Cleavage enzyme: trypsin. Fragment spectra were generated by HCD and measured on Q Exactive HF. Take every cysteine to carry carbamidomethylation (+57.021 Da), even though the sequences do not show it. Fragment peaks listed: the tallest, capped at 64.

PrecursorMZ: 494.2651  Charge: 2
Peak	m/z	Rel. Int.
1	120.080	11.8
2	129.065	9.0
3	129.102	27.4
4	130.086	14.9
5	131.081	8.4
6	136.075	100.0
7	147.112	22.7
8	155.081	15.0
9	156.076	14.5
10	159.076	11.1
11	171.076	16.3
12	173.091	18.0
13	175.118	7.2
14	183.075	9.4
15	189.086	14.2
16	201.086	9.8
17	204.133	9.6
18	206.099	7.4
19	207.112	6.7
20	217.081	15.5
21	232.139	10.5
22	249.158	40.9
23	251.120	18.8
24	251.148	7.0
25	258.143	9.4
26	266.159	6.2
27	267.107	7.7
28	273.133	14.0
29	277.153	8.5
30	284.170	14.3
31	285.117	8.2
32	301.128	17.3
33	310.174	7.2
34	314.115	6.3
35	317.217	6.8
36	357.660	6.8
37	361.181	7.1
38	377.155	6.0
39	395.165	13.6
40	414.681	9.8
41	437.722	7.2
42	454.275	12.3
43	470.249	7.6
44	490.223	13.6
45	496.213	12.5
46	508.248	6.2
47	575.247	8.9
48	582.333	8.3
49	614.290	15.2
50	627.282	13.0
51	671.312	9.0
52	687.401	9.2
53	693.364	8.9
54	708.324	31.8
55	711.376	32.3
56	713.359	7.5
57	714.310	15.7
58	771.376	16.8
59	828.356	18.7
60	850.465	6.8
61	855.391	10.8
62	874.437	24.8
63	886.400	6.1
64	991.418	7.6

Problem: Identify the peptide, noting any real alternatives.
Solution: HYLAEVQK [0.90]

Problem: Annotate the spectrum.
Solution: 129.102 y(1)-H2O | 130.086 y(1)-NH3 | 136.075 imm. Y | 147.112 y(1) | 258.143 y(2)-NH3 | 273.133 a(2) | 301.128 b(2) | 614.290 b(5) | 687.401 y(6) | 713.359 b(6) | 850.465 y(7)
Further peaks fit a co-eluting peptide: LYEQHLGK/2 at m/z 494.27, with 204.133 y(2) | 277.153 b(2) | 317.217 y(3) | 454.275 y(4) | 582.333 y(5) | 671.312 b(5) | 711.376 y(6) | 874.437 y(7)